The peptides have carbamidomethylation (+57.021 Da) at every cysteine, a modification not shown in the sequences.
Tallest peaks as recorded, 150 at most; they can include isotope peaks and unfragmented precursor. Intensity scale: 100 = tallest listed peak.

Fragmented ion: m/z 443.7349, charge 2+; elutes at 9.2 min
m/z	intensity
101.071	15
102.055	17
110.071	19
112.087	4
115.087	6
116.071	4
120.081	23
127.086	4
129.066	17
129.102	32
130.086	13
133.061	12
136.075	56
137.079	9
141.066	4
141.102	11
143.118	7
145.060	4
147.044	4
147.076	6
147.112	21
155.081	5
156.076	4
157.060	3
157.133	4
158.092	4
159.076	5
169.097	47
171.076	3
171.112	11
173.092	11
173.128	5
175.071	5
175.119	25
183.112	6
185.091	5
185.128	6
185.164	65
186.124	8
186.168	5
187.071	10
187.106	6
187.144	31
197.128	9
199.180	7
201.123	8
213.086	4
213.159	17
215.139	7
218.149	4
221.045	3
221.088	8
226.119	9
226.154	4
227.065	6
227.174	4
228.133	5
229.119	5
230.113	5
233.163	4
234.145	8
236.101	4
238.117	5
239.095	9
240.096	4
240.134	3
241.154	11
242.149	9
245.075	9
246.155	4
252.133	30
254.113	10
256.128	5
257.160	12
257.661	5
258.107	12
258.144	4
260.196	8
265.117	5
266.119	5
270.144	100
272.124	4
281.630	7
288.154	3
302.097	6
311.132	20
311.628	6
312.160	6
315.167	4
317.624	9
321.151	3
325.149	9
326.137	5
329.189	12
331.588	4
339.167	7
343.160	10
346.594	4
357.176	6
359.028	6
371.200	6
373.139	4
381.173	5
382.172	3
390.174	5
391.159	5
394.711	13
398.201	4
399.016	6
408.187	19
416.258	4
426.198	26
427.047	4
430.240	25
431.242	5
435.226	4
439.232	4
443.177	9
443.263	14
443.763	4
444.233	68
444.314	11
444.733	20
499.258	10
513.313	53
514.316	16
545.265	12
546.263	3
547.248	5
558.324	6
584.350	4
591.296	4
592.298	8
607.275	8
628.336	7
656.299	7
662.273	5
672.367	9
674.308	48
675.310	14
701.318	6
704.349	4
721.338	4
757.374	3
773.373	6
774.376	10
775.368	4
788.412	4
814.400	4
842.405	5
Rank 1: LVEDTPGR (prob. 0.95)
Modified residues: none | Bonds covered: 6 of 7 | Precursor neutral mass: 885.455 Da
Marked peaks:
mz,ion
185.164,a2
674.308,y6
430.240,y4
175.119,y1
102.055,immonium E
213.159,b2
675.310,y6 isotope
545.265,y5
329.189,y3
656.299,y6-H2O
773.373,y7
186.168,a2 isotope
431.242,y4 isotope
112.087,immonium R-NH3
158.092,y1-NH3
546.263,y5 isotope

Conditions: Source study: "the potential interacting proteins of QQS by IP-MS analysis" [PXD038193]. The specimen is from Arabidopsis thaliana. The sample: material: anthers; time: flower stage 12-15; genotype: wild type; extract: anti-GFP immunoprecipitation. The sample was digested using trypsin. Run on LTQ, fragmented with HCD.